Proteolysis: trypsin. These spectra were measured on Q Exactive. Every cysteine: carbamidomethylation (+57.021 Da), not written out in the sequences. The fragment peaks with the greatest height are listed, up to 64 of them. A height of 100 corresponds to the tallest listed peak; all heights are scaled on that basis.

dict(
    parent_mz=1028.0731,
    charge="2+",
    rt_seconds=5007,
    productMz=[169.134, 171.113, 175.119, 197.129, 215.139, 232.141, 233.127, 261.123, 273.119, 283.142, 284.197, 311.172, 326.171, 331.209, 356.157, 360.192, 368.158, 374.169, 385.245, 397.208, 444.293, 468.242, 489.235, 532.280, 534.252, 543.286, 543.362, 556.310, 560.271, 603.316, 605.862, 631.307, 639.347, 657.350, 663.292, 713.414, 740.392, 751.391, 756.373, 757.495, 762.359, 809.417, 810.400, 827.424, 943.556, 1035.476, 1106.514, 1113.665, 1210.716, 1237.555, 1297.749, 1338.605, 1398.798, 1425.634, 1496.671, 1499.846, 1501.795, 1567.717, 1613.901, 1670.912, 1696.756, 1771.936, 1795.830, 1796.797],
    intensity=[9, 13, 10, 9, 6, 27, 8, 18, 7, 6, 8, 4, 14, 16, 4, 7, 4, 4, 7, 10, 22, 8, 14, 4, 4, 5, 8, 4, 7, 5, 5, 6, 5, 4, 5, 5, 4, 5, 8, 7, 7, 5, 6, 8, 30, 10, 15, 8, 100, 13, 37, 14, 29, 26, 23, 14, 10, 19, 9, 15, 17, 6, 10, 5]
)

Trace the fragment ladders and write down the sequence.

Precursor m/z = 1028.0731, charge = 2+, neutral mass = 2054.132 Da.

y fragments, read from the C-terminus, starting with one water and one proton (19.018):
y1 175.119: +156.101 = R
y2 232.141: +57.022 = G
y3 331.209: +99.068 = V
y4 444.293: +113.084 = L/I
y5 543.362: +99.069 = V
y7 757.495: +214.133 = a gap that may be L/I + T (this step gives no order)
y 943.556: +186.061 = a gap that may be W, or A + D, or E + G (this step gives no order)
y 1113.665: +170.109 = a gap that may be A + V, or G + L/I (this step gives no order)
y 1210.716: +97.051 = P
y 1297.749: +87.033 = S
y 1398.798: +101.049 = T
y 1499.846: +101.048 = T
y 1613.901: +114.055 = N
y 1670.912: +57.011 = G
Last y ion to MH+: 384.23 = a gap, left open

Series: b; read from: N-terminus; start: a proton (1.007):
b2 171.113: +170.106 = a gap that may be A + V, or G + L/I (this step gives no order)
b3 284.197: +113.084 = L/I
b4 385.245: +101.048 = T
b6 556.310: +171.065 = a gap that may be G + N (this step gives no order)

That gives [170.106]LTGNTTSP[170.109][186.061][214.133]VLVGR; these steps do not settle the rest. Any L could be I.

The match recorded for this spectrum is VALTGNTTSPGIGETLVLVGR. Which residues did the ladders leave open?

Gap 170.106 -> VA (170.106)
Gap 170.109 -> GI (170.106)
Gap 186.061 -> GE (186.064)
Gap 214.133 -> TL (214.132)
The peptide's calculated mass is 2054.137 Da.

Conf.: 99%
Fragment ions: 171.113: b2; 175.119: y1; 197.129: int LT-H2O; 215.139: int LT; 232.141: y2; 273.119: int TGN; 284.197: b3; 331.209: y3; 374.169: int TGNT; 385.245: b4; 444.293: y4; 543.362: y5; 556.310: b6; 605.862: y12++; 639.347: b7-H2O; 740.392: b8-H2O; 757.495: y7; 827.424: b9-H2O; 943.556: y9; 1113.665: y11; 1210.716: y12; 1297.749: y13; 1398.798: y14; 1499.846: y15; 1613.901: y16; 1670.912: y17
Probable second peptide in the scan: YPVEAASTMACIVEETER (2+, m/z 1028.47): 261.123: b2; 360.192: b3; 489.235: b4; 534.252: y4; 560.271: b5; 631.307: b6; 663.292: y5; 762.359: y6; 1035.476: y8; 1106.514: y9; 1237.555: y10; 1338.605: y11; 1425.634: y12; 1496.671: y13; 1567.717: y14; 1696.756: y15; 1795.830: y16